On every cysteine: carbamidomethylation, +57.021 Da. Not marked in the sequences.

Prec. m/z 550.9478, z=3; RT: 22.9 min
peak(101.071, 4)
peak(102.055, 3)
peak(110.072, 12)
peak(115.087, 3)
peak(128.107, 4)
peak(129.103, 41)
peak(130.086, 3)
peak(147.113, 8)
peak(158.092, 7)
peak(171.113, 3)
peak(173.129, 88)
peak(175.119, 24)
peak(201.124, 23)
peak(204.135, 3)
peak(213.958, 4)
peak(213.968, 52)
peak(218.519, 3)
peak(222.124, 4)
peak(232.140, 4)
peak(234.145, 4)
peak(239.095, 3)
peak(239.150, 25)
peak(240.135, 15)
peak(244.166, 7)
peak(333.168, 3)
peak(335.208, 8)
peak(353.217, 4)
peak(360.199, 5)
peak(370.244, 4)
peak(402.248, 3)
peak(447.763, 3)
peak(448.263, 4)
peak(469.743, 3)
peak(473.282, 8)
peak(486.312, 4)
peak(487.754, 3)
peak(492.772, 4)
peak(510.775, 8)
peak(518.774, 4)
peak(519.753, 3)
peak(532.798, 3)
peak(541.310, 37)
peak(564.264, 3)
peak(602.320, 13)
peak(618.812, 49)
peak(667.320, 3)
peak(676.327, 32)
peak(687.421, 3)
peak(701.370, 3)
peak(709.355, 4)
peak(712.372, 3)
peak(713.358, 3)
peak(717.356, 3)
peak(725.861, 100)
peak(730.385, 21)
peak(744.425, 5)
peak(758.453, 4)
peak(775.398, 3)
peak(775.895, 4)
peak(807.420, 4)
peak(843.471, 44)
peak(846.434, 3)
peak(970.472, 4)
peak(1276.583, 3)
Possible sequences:
#1 TVVDSEGRTETTVTR: 99%
PTMs: none
Theoretical neutral mass: 1649.8220 Da
Mass error: -0.3 ppm
Share of listed intensity explained: 45%
Bond coverage: 7 of 14
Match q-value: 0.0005
Neutral mass: 1649.822 Da
Stretches of unproven order: S5-E6, G7-R8, T9-T14
Fragment ions: E immonium = 102.055; y1-NH3 = 158.092; a2 = 173.129; y1 = 175.119; b2 = 201.124; y9 2+ = 510.775; y11 2+ = 618.812; y12-H2O 2+ = 667.320; y12 2+ = 676.327; y13 2+ = 725.861; y14 2+ = 775.398; y14 2+ isotope = 775.895; y7 = 807.420

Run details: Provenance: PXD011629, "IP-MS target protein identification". Sample details: material: SDS-PAGE gel band of immunoprecipitate; treatment: immunoprecipitation with monoclonal antibody; extract: antibody pull-down, in-gel digest. The peptides come from proteins digested with trypsin. Frag. method: HCD.